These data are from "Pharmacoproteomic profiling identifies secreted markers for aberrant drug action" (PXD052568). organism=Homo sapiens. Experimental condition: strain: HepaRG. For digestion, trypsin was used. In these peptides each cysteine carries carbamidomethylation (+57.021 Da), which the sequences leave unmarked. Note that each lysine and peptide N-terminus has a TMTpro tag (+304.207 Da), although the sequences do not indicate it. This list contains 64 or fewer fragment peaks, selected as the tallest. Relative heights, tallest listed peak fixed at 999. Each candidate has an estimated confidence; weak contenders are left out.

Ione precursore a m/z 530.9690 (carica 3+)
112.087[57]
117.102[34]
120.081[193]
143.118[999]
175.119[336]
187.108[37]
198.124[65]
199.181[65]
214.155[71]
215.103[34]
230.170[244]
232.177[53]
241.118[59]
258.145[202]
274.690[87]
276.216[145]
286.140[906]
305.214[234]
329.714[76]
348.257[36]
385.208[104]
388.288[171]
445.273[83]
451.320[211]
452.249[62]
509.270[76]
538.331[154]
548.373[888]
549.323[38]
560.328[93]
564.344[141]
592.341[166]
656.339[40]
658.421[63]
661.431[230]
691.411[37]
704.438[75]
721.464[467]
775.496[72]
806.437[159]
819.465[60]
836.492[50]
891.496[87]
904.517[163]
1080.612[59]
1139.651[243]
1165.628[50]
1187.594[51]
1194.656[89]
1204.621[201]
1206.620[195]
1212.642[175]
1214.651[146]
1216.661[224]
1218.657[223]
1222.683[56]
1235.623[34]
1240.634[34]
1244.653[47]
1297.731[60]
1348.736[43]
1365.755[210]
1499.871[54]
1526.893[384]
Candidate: M[+15.9949]GFVDNKR
Confidence: confident, 99%
Chemical formula: C57[13C]14H117N15[15N]4O19S; Theoretical neutral mass: 1589.8845 Da; Mass error: +0.4 ppm; Matched intensity: 23%; Protein: Dipeptidyl peptidase 4 (DPP4, P27487); Position in protein: 616-623; Precursor neutral mass: 1589.885 Da; Residues the ladder does not order: N6-K7
Labelled peaks: 175.119 = y1, 721.464 = y3, 836.492 = y4, 1139.651 = y7, 452.249 = b1, 509.270 = b2, 656.339 = b3, 704.438 = y3-NH3, 819.465 = y4-NH3, 445.273 = b2-CH4SO, 592.341 = b3-CH4SO, 691.411 = b4-CH4SO, 806.437 = b5-CH4SO, 112.087 = imm. R-NH3, 120.081 = imm. F, 305.214 = cleaved tag